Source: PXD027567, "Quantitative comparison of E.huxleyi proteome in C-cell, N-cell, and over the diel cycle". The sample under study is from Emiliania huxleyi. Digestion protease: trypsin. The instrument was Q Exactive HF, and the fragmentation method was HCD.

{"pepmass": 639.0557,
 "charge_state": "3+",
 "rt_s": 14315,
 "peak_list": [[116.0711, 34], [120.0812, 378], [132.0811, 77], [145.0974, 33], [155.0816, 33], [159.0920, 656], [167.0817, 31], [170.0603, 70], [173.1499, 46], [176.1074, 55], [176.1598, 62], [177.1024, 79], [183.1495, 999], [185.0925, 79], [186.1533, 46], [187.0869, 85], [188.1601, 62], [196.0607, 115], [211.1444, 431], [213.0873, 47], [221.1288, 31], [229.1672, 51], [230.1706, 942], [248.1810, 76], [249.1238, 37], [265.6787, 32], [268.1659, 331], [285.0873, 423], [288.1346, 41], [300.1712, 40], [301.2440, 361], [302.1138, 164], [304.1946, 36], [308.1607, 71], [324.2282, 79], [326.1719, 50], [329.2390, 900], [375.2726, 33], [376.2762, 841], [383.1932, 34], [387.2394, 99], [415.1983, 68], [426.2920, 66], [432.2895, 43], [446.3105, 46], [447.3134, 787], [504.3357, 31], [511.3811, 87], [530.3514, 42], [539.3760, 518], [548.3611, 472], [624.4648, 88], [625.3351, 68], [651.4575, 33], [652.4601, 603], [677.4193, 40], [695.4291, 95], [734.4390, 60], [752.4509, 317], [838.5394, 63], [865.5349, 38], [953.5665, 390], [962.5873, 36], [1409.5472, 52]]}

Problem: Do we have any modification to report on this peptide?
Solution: Yes. The peptide carries the following: a TMT 6/10/11-plex tag on the N-terminus and a TMT 6/10/11-plex tag on K13.

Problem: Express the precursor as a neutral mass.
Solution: 1914.145 Da, from (m/z − 1.00728) × 3.

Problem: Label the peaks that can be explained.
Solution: 183.1495 is int. PL-CO | 230.1706 is cleaved tag | 329.2390 is b1 | 376.2762 is y1 | 447.3134 is y2 | 159.0920 is W immonium | 652.4601 is b4 | 539.3760 is b3 | 548.3611 is y3 | 211.1444 is int. PL | 953.5665 is b6 | 120.0812 is F immonium | 301.2440 is a1 | 268.1659 is int. PLG | 752.4509 is y5 | 302.1138 is int. WD | 695.4291 is y4 | 624.4648 is a4 | 511.3811 is a3 | 185.0925 is int. DP-CO | 324.2282 is int. PLL | 625.3351 is int. PLLWD | 415.1983 is int. LWD | 426.2920 is b2 | 838.5394 is b5 | 734.4390 is y5-H2O | 326.1719 is int. DPL | 213.0873 is int. DP | 530.3514 is y3-H2O | 677.4193 is y4-H2O | 300.1712 is int. LW | 865.5349 is y6 | 249.1238 is int. FT | 962.5873 is y7 | 383.1932 is int. DPLG | 265.6787 is y3-H2O²⁺ | 221.1288 is int. FT-CO

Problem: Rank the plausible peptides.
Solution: (tmt)-VPLLWDPLGFTAK(tmt)
How sure: near certain, 99%

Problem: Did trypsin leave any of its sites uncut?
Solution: None present.